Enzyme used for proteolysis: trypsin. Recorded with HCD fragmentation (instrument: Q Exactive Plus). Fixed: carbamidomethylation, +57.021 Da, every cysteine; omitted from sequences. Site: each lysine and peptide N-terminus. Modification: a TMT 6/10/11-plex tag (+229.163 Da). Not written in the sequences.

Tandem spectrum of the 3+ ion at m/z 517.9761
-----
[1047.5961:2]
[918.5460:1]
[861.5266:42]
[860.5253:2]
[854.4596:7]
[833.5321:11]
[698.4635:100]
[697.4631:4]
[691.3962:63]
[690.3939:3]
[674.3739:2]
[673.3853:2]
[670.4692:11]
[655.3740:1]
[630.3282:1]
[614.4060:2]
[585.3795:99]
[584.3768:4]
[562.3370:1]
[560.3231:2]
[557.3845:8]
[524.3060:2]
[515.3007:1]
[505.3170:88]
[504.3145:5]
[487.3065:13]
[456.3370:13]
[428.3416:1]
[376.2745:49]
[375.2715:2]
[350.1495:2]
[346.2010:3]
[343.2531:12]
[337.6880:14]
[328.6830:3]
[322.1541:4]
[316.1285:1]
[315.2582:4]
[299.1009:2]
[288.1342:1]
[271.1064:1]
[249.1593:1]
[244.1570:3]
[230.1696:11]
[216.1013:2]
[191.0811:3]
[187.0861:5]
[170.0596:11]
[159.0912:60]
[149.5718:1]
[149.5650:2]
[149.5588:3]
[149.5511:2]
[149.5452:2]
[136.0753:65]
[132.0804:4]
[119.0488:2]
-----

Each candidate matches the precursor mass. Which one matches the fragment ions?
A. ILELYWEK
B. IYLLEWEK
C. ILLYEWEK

Option: A; peptide: ILELYWEK. The matched b and y ions number 11 for A, 7 for B and 8 for C.

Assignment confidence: confident
Marked peaks: imm(Y) at 136.08; imm(W) at 159.09; cleaved tag at 230.17; y2-H2O^2 at 244.16; WE-CO internal at 288.13; a1 at 315.26; WE internal at 316.13; YW-CO internal at 322.15; y3-NH3^2 at 337.69; b1 at 343.25; y3^2 at 346.20; YW internal at 350.15; y1 at 376.27; a2 at 428.34; b2 at 456.34; y2-H2O at 487.31; y2 at 505.32; a3 at 557.38; b3 at 585.38; a4 at 670.47; y3-H2O at 673.39; y3-NH3 at 674.37; y3 at 691.40; b4 at 698.46; a5 at 833.53; y4 at 854.46; b5 at 861.53; b6 at 1047.60